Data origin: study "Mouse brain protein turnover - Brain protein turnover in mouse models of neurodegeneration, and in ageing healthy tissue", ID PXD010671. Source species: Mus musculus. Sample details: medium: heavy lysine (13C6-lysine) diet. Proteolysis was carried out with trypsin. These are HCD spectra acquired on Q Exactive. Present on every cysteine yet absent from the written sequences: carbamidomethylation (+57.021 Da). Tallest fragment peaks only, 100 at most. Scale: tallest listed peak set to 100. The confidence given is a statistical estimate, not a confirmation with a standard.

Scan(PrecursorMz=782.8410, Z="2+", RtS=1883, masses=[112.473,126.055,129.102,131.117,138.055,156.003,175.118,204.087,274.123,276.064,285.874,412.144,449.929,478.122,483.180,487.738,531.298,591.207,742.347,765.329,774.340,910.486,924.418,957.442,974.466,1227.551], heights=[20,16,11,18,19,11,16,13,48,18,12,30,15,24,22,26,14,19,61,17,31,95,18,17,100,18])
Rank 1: ICDSDPAQM(+15.99)ENIR, 90%
Calculated mass: 1563.6657 Da
Mass error: +1.1 ppm
Matched intensity: 38%
Bond coverage: 3 of 12
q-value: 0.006
Protein match: Adhesion G protein-coupled receptor L3 (Adgrl3, Q80TS3)
Protein positions: 133-145
Taxon: Mus musculus
Stretches of unproven order: I1-C2, D3-D5, P6-I12
Fragment assignments:
175.118	y1
974.466	y8
487.738	y8++
274.123	b2
591.207	b5
957.442	y8-NH3
1227.551	y11-CH4SO
478.122	int CDSD